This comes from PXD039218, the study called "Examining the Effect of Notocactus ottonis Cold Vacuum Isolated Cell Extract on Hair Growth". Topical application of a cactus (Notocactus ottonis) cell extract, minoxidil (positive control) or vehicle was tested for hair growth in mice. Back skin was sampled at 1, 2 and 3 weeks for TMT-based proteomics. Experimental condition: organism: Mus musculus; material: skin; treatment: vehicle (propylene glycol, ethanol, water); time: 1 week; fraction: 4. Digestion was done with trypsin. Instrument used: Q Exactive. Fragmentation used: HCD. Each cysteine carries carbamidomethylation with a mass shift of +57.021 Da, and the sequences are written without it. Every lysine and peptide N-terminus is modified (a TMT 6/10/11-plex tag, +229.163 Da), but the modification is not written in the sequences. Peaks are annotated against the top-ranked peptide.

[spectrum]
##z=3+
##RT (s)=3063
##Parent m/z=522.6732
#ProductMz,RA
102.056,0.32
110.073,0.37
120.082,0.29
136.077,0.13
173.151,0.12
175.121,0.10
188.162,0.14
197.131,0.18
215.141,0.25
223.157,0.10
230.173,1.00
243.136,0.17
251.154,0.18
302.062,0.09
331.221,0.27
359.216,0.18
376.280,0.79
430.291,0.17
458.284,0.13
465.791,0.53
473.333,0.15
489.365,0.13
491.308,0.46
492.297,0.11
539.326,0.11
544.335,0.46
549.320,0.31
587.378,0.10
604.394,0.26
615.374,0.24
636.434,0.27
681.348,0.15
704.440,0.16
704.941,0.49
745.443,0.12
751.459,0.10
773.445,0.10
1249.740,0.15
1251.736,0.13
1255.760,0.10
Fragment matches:
y1 376.280
y2 489.365
y3 636.434
y4 751.459
y6 2+ 604.394
b1 359.216
b2 458.284
b4 2+ 465.791
b5 2+ 539.326
a1 331.221
a2 430.291
immonium E 102.056
immonium F 120.082
tag ion 230.173
Sequences that fit:
* EVKDFLK | 0.99
Mods: only the fixed ones; Molecular formula: C65[13C]12H127N12[15N]3O18; Monoisotopic mass: 1564.9797 Da; Precursor mass error: +11.5 ppm; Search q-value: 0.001; From protein: 1-phosphatidylinositol 4,5-bisphosphate phosphodiesterase delta-1 (Plcd1, Q8R3B1); Observed mass: 1564.998 Da; Order taken from the database: none